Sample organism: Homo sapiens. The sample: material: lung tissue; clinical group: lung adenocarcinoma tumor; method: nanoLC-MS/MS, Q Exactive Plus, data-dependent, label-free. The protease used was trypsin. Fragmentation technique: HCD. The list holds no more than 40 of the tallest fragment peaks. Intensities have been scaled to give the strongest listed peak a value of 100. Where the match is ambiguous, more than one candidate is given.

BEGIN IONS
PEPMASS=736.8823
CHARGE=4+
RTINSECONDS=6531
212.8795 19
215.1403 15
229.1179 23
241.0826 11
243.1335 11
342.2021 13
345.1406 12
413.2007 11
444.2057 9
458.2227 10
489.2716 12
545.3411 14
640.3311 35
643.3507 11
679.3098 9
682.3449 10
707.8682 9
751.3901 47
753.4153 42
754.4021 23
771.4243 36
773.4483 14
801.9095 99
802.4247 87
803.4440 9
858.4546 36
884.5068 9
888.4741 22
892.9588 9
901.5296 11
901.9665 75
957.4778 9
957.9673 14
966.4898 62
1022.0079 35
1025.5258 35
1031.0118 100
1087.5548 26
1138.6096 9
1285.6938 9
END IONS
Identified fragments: 545.3411 y4; 773.4483 y6; 888.4741 y7; 1025.5258 y8; 1138.6096 y9; 1285.6938 y10; 643.3507 y10 2+; 707.8682 y11 2+; 751.3901 y12 2+; 801.9095 y13 2+; 858.4546 y14 2+; 901.9665 y15 2+; 966.4898 y16 2+; 1031.0118 y17 2+; 1087.5548 y18 2+; 444.2057 b4; 771.4243 b7; 884.5068 b8; 892.9588 y15-H2O 2+; 957.4778 y16-H2O 2+; 957.9673 y16-NH3 2+; 1022.0079 y17-H2O 2+; 640.3311 b6-H2O; 753.4153 b7-H2O; 754.4021 b7-NH3; 215.1403 int(LT); 229.1179 int(N[Deamidated]L); 243.1335 int(IE); 345.1406 int(TQN[Deamidated]); 458.2227 int(TQN[Deamidated]L)
Proposed sequence: VTQN[Deamidated]LTLIEESLTSEFIHDIDRELK, 65%; else VTQ[Deamidated]NLTLIEESLTSEFIHDIDRELK, 35%
The doubt is over which residue is modified.